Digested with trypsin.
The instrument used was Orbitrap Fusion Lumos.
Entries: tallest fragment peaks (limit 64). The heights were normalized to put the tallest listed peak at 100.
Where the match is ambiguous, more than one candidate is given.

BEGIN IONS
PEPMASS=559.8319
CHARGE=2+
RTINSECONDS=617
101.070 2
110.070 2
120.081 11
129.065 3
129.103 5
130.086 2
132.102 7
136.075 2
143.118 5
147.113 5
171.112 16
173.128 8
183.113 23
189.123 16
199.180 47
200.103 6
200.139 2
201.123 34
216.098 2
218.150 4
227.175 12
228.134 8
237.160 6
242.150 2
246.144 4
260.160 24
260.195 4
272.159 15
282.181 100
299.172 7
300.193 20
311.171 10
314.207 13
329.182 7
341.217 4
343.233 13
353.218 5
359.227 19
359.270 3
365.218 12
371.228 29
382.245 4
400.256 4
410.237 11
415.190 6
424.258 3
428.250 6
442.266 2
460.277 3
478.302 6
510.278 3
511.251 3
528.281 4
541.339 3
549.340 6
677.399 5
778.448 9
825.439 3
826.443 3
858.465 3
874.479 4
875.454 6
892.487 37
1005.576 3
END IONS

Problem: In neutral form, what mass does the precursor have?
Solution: Taking the proton mass 1.00728 off the m/z and then multiplying by 2 gives 1117.649 Da.

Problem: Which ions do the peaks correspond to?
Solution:
y1 +K: 147.11
y2 +A: 218.15
y3 +F: 365.22
y4 +I: 478.30
y5 +A: 549.34
y6 +Q: 677.40
y7 +T: 778.45
y8 +N: 892.49
y9 +I: 1005.58
b2 +LI: 227.18
b3 +N: 341.22
b4 +T: 442.27
y1-H2O: 129.10
y1-NH3: 130.09
y2-H2O: 200.14
y2-NH3: 201.12
y8-H2O: 874.48
y8-NH3: 875.45
b4-H2O: 424.26
a2: 199.18
int(INT-H2O): 311.17
int(INT): 329.18
int(NTQA): 415.19
Imm-Q: 101.07
Imm-F: 120.08

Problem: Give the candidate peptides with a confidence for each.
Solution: LINTQAIFAK (very high)

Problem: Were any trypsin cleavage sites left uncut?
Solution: The peptide contains none.